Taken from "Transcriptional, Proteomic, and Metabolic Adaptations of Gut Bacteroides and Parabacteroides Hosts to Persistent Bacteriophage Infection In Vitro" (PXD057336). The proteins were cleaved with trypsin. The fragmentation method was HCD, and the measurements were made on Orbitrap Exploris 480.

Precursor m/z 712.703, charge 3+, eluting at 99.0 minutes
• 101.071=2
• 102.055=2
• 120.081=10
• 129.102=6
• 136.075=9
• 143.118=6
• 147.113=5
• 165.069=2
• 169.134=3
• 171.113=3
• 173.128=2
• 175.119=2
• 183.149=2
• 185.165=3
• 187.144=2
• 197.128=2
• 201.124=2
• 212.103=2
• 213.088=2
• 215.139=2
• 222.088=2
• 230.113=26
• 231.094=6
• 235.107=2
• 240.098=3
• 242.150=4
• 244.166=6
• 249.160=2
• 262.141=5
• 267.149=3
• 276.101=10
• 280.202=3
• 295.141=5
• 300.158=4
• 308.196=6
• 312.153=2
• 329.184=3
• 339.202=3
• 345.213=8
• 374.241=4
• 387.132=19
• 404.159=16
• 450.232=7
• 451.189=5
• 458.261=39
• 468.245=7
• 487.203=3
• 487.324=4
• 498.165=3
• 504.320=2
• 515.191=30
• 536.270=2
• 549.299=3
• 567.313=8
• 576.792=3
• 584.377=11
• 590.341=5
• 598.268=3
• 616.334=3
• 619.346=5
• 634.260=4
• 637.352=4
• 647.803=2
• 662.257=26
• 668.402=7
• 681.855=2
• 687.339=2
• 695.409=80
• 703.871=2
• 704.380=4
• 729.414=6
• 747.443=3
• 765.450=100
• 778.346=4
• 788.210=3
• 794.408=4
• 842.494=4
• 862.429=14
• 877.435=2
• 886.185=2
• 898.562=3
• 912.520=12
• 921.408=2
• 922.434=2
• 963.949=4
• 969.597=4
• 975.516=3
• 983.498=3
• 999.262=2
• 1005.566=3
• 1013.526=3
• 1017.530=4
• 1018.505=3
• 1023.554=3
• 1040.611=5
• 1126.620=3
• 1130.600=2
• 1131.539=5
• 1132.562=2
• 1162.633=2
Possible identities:
1) GIGTLNNNDPLYIIDGVPTK, carrying a sodium ion in place of a proton (+21.982 Da) at an undetermined site (weak, 40%)
Measured neutral mass: 2135.087 Da
Annotation:
147.113,y1
345.213,y3
616.334,y6
729.414,y7
842.494,y8
1005.566,y9
983.498,y18^2
171.113,b2
329.184,b4
921.408,b9
1131.539,b11
129.102,y1-H2O
242.150,y5-H2O^2
300.158,y6-NH3^2
143.118,a2
136.075,imm Y